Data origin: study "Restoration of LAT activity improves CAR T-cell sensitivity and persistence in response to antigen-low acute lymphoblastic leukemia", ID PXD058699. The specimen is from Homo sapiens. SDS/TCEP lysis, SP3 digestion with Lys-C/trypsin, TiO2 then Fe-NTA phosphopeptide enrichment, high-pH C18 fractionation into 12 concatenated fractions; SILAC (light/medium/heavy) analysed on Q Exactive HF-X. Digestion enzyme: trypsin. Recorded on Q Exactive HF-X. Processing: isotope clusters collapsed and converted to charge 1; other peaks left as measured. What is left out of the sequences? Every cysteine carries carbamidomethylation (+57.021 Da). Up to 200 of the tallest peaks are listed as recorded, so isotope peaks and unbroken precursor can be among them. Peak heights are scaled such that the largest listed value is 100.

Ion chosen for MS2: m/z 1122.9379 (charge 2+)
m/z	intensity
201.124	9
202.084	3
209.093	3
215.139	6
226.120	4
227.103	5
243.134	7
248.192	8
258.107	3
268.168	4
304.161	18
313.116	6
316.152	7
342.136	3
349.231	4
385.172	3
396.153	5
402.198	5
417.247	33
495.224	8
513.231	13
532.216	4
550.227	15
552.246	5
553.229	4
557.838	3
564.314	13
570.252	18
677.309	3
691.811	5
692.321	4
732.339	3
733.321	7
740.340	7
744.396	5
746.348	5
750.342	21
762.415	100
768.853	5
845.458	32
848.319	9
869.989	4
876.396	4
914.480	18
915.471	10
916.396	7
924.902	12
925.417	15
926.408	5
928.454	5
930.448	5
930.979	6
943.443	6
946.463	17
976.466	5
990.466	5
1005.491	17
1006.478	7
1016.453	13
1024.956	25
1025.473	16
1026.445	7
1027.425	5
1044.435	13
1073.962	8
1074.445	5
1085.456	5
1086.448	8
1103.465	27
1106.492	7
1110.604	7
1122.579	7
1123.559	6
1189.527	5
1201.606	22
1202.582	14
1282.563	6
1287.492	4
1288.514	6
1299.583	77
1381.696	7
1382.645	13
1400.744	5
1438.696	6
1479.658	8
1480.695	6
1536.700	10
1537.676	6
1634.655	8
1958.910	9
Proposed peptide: TVDS(ph)QGPT(ph)PVCT(ph)PTFLER (confident)
PTMs: phosphorylation on S4, phosphorylation on T8 and phosphorylation on T12
Mass error: +0.0 ppm
Matched intensity: 55%
Protein: MKI67 FHA domain-interacting nucleolar phosphoprotein (NIFK, Q9BYG3)
Peak annotations: 304.16 -> y_2; 417.25 -> y_3; 564.31 -> y_4; 762.42 -> y_6; 1103.47 -> y_8; 1299.58 -> y_10; 1634.66 -> y_13; 201.12 -> b_2; 316.15 -> b_3; 744.40 -> y_6-18; 845.46 -> y_7-98; 925.42 -> y_7-18; 926.41 -> y_7-17; 1005.49 -> y_8-98; 1085.46 -> y_8-18; 1086.45 -> y_8-17; 1201.61 -> y_10-98; 1282.56 -> y_10-17; 691.81 -> y_11-98(2+); 1479.66 -> y_12-98; 740.34 -> y_12-98(2+); 1536.70 -> y_13-98; 768.85 -> y_13-98(2+); 385.17 -> b_4-98; 513.23 -> b_5-98; 570.25 -> b_6-98; 848.32 -> b_8-98; 1044.44 -> b_10-98; 1073.96 -> parent-98(2+); 215.14 -> internal-LE-28; 243.13 -> internal-LE